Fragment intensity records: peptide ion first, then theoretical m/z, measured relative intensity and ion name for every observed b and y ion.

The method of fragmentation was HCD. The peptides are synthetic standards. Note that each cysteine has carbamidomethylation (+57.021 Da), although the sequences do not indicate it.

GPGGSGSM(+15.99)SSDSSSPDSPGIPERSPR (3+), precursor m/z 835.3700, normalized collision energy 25
155.081 [14] "b2+"
212.103 [9] "b3+"
258.156 [9] "y4++"
269.124 [17] "b4+"
356.156 [16] "b5+"
359.204 [3] "y3+"
371.204 [25] "y6++"
413.178 [6] "b6+"
500.210 [4] "b7+"
504.783 [19] "y9++"
515.305 [2] "y4+"
548.299 [100] "y10++"
647.245 [4] "b8+"
654.339 [19] "y12++"
697.855 [8] "y13++"
734.277 [2] "b9+"
741.371 [8] "y14++"
784.887 [48] "y15++"
842.400 [14] "y16++"
885.916 [19] "y17++"
929.432 [35] "y18++"
936.336 [7] "b11+"
1002.950 [16] "y19++"
1046.466 [12] "y20++"
1074.977 [36] "y21++"
1118.493 [16] "y22++"
1147.004 [8] "y23++"
1175.514 [39] "y24++"
1409.512 [14] "b16+"

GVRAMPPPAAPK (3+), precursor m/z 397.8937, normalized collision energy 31
147.113 [15] "y1+"
157.097 [2] "b2+"
242.150 [5] "y5++"
244.166 [67] "y2+"
258.142 [12] "b5++"
290.676 [11] "y6++"
306.668 [45] "b6++"
313.198 [8] "b3+"
315.203 [19] "y3+"
339.203 [8] "y7++"
355.194 [15] "b7++"
384.235 [16] "b4+"
386.240 [10] "y4+"
440.241 [2] "y9++"
483.293 [75] "y5+"
515.276 [100] "b5+"
518.292 [2] "y10++"
523.284 [2] "b11++"
580.345 [48] "y6+"
612.329 [13] "b6+"
677.398 [11] "y7+"

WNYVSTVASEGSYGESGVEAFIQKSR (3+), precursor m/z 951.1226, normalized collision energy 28
175.119 [9] "y1+"
262.151 [17] "y2+"
301.130 [100] "b2+"
390.246 [13] "y3+"
425.251 [3] "y7++"
464.193 [63] "b3+"
518.305 [22] "y4+"
563.261 [9] "b4+"
567.817 [3] "y10++"
611.333 [4] "y11++"
631.389 [17] "y5+"
650.293 [2] "b5+"
704.365 [9] "y13++"
751.341 [4] "b6+"
778.457 [16] "y6+"
785.897 [9] "y14++"
829.413 [6] "y15++"
849.494 [19] "y7+"
857.923 [24] "y16++"
922.445 [19] "y17++"
965.961 [41] "y18++"
978.537 [27] "y8+"
1001.479 [71] "y19++"
1051.013 [22] "y20++"
1077.605 [6] "y9+"
1101.537 [20] "y21++"
1134.627 [18] "y10+"
1137.521 [3] "b10+"
1145.053 [80] "y22++"
1194.588 [38] "y23++"
1221.659 [24] "y11+"
1276.119 [24] "y24++"
1333.141 [6] "y25++"
1350.701 [7] "y12+"
1407.723 [28] "y13+"
1570.786 [10] "y14+"
1657.818 [3] "y15+"
1714.839 [9] "y16+"
1843.882 [3] "y17+"
1930.914 [3] "y18+"

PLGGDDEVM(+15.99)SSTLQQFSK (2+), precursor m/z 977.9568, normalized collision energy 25
147.113 [22] "y1+"
211.144 [49] "b2+"
234.145 [62] "y2+"
268.166 [34] "b3+"
325.187 [14] "b4+"
381.213 [82] "y3+"
440.214 [74] "b5+"
509.272 [73] "y4+"
555.241 [73] "b6+"
636.319 [4] "y11++"
637.330 [73] "y5+"
684.284 [55] "b7+"
750.414 [35] "y6+"
783.352 [83] "b8+"
851.462 [40] "y7+"
872.888 [78] "y16++"
929.430 [49] "y17++"
930.387 [42] "b9+"
938.494 [52] "y8+"
1017.419 [16] "b10+"
1025.526 [100] "y9+"
1104.451 [10] "b11+"
1172.562 [98] "y10+"
1205.499 [12] "b12+"
1271.630 [55] "y11+"
1318.583 [23] "b13+"
1400.673 [42] "y12+"
1446.642 [23] "b14+"
1515.700 [28] "y13+"
1574.700 [15] "b15+"
1630.726 [8] "y14+"
1687.748 [11] "y15+"
1721.769 [12] "b16+"
1744.769 [36] "y16+"

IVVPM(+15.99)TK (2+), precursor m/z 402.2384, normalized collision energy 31
147.113 [3] "y1+"
213.160 [53] "b2+"
246.628 [2] "y4++"
248.160 [6] "y2+"
296.162 [2] "y5++"
312.228 [2] "b3+"
345.696 [5] "y6++"
395.196 [9] "y3+"
492.249 [100] "y4+"
591.317 [64] "y5+"
690.385 [18] "y6+"

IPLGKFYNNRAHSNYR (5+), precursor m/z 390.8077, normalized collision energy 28
175.119 [7] "y1+"
211.144 [12] "b2+"
270.132 [4] "y4++"
338.182 [6] "y2+"
338.662 [2] "y5++"
374.180 [1] "y6++"
377.852 [2] "y9+++"
432.206 [10] "y10+++"
452.225 [11] "y3+"
452.231 [11] "y7++"
481.229 [14] "y11+++"
509.252 [10] "y8++"
523.927 [19] "y12+++"
539.257 [17] "y4+"
542.934 [100] "y13+++"
566.274 [34] "y9++"
580.629 [87] "y14+++"
647.805 [44] "y10++"
676.316 [2] "y5+"
721.340 [75] "y11++"
747.353 [2] "y6+"
785.387 [4] "y12++"
813.898 [10] "y13++"

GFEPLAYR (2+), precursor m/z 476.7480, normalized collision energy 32
175.119 [9] "y1+"
205.097 [31] "b2+"
261.655 [1] "y4++"
310.182 [22] "y5++"
334.140 [2] "b3+"
338.182 [10] "y2+"
409.219 [21] "y3+"
431.193 [1] "b4+"
522.303 [16] "y4+"
615.314 [1] "b6+"
619.356 [100] "y5+"
748.399 [16] "y6+"

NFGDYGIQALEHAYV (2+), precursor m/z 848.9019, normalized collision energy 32
118.086 [2] "y1+"
262.119 [100] "b2+"
281.150 [15] "y2+"
319.140 [20] "b3+"
434.167 [47] "b4+"
489.246 [62] "y4+"
597.230 [7] "b5+"
618.288 [28] "y5+"
654.252 [9] "b6+"
708.831 [2] "b13++"
731.372 [26] "y6+"
767.336 [8] "b7+"
802.409 [41] "y7+"
895.394 [5] "b8+"
930.468 [33] "y8+"
966.432 [4] "b9+"
1043.552 [14] "y9+"
1100.573 [53] "y10+"
1263.637 [24] "y11+"
1378.664 [12] "y12+"
1435.685 [48] "y13+"